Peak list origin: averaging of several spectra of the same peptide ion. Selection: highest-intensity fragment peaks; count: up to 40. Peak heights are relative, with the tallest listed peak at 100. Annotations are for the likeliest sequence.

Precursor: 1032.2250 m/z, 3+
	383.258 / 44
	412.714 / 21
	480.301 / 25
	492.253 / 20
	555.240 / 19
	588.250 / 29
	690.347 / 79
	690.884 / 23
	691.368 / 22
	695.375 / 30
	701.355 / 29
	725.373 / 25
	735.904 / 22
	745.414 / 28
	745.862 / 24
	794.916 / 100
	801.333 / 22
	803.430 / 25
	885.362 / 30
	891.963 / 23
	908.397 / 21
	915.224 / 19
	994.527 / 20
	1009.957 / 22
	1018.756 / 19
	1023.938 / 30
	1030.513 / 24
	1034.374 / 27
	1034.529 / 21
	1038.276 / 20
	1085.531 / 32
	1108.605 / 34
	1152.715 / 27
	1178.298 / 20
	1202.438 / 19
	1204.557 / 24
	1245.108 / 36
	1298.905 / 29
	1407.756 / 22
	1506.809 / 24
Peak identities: [(383.258, "b4"), (480.301, "b5"), (555.240, "internal-PQGGNT"), (690.347, "y7"), (794.916, "y15(2+)"), (994.527, "b11"), (1407.756, "b16"), (1506.809, "b17")]
Sequence: LAVVPQGGNTGLVGGSVPVFDEVIVGLAGMNK
Match confidence: low

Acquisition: Sample: Zea mays. Peptide fragmentation: CID.